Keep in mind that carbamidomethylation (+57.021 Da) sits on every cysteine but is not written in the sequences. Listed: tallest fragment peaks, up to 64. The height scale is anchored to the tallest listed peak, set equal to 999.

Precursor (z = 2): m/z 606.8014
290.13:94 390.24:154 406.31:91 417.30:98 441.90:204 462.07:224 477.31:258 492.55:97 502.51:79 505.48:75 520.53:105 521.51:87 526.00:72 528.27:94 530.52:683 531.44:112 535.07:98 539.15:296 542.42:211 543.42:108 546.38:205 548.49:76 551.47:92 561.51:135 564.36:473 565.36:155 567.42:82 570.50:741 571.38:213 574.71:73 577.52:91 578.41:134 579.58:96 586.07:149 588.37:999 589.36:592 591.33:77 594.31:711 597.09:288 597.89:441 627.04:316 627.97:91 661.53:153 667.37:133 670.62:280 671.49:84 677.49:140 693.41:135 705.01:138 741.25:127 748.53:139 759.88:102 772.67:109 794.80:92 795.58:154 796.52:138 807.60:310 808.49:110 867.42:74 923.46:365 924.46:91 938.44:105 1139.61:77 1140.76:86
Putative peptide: (+27.99)-YTLNFEAAQK - 0.40
Peak identities: y4 (417.30), y5 (546.38), y6 (693.41), y7 (807.60), b3 (406.31), b5 (667.37), b7 (867.42), b8 (938.44), y5-H2O (528.27), p-H2O++ (597.89), y7 isotope (808.49)

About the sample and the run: Sample organism: Homo sapiens. Recorded for this sample: material: carotid atherosclerotic plaque tissue; clinical group: carotid atherosclerosis; method: SDS-PAGE in-gel tryptic digest, label-free LC-MS/MS; fraction: gel band 1. Digest: trypsin. Frag. method: CID. The fragment scans are low resolution (about ±0.5 m/z).